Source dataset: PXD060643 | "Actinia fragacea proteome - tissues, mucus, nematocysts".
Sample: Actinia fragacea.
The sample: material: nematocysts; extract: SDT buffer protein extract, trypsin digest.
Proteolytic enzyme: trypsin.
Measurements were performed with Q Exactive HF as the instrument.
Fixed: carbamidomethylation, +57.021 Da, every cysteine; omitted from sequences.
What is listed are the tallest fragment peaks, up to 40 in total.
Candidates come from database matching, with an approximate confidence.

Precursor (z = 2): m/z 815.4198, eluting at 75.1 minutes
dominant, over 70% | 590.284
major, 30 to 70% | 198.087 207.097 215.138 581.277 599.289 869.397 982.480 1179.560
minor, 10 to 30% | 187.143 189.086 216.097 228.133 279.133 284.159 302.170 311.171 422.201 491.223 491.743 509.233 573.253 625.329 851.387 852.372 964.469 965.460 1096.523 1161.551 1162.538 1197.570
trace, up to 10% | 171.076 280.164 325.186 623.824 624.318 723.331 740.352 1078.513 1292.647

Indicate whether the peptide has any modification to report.
No.

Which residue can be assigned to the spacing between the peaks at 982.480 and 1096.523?
It works out to 114.043, which fits asparagine (N) (residue mass 114.043).

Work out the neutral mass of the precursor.
In daltons, 1628.825, from (m/z − 1.00728) × 2.

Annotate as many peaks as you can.
- 207.097: y(2)
- 325.186: b(3)
- 625.329: b(6)
- 740.352: b(7)
- 869.397: b(8)
- 982.480: b(9)
- 1096.523: b(10)
- 1197.570: b(11)
- 189.086: y(2)-18
- 302.170: y(3)-18
- 422.201: b(4)-17
- 509.233: b(5)-17
- 723.331: b(7)-17
- 851.387: b(8)-18
- 852.372: b(8)-17
- 964.469: b(9)-18
- 965.460: b(9)-17
- 1078.513: b(10)-18
- 1179.560: b(11)-18
- 1292.647: b(12)-18
- 187.143: int TL-28
- 198.087: int NT-18
- 215.138: int TL
- 216.097: int NT
- 228.133: int LN
- 311.171: int PVN

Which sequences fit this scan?
QPVNSVDELNTLLTS (confidence 99%)

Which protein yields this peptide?
Spermatogenesis-associated protein 20-like (LOC116302051, A0A6P8IKZ6, Actinia tenebrosa), residues 775 to 789.